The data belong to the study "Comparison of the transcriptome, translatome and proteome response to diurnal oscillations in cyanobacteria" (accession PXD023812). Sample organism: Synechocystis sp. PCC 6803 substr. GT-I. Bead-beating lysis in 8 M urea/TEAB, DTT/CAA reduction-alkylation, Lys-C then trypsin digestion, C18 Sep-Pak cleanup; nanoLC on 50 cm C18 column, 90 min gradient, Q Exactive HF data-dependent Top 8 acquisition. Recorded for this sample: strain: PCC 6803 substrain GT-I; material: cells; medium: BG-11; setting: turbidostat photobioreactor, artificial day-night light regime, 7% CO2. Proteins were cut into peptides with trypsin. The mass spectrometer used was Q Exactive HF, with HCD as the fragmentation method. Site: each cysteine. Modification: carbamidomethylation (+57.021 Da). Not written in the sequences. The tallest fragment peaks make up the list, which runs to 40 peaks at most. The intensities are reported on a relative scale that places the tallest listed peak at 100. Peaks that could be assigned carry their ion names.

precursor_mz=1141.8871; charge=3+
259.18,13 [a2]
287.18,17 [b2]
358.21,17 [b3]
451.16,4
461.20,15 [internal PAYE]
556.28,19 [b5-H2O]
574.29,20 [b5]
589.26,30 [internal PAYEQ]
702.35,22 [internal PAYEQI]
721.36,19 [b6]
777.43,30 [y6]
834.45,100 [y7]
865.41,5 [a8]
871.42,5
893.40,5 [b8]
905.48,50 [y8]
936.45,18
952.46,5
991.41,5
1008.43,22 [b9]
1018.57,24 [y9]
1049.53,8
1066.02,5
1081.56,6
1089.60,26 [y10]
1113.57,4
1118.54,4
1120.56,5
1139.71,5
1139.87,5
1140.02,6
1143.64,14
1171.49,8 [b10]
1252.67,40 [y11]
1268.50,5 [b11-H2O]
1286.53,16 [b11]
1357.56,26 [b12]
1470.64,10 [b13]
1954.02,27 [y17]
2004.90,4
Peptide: (+26)-IFASEFGDDYDAIPAYEQIYALAGPIQTYR
Match probability: 85%
Competing matches: none in contention
Theoretical neutral mass: 3422.6347 Da
Intensity explained: 85%
Bond coverage: 16 of 29
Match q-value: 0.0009
Protein's organism: Synechocystis sp.
Precursor neutral mass: 3422.639 Da